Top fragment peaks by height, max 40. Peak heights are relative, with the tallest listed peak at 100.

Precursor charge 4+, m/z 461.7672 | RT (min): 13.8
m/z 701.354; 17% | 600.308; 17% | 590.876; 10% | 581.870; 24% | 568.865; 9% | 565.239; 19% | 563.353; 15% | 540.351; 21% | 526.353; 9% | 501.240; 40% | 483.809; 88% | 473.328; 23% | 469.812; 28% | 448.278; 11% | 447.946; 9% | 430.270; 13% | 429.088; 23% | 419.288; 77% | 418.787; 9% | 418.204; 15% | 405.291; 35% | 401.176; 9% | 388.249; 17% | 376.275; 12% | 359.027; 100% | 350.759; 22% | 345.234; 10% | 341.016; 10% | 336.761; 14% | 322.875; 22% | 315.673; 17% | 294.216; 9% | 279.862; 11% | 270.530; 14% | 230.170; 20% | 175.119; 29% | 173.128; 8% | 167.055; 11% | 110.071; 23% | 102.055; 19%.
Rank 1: [TMT6plex]-K[TMT6plex]LHELTVM[Oxidation]QDR
Probability correct: 0.99
Modified residues: a TMT 6/10/11-plex tag on the N-terminus, a TMT 6/10/11-plex tag on K1 and oxidation on M8; Molecular formula: C74[13C]8H140N20[15N]2O23S; Calculated mass: 1843.0391 Da; Precursor mass error: +0.3 ppm; Explained intensity: 55%; Bond coverage: 9 of 10; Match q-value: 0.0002; Protein: Kinesin-like protein (KIF5B, E1C3A1); Protein positions: 764-774; Neutral mass: 1843.040 Da; Residues the ladder does not order: Q9-D10
Marked peaks:
b4++: 483.809
b3++: 419.288
y4-CH4SO+: 501.240
y1+: 175.119
b6-H2O++: 581.870
imm. H: 110.071
b4+++: 322.875
b2++: 350.759
b5++: 540.351
intact tag: 230.170
y4+: 565.239
imm. E: 102.055
y6-CH4SO+: 701.354
y5-CH4SO+: 600.308
y3+: 418.204
b3+++: 279.862
b6++: 590.876
b1++: 294.216
y3-NH3+: 401.176

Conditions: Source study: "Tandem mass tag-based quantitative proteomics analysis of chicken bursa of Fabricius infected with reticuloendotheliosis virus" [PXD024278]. The sample is from Gallus gallus. The sample: strain: specific-pathogen-free chicken; material: bursa of Fabricius; fraction: 5. Protease used: trypsin. Acquisition: HCD on Q Exactive Plus.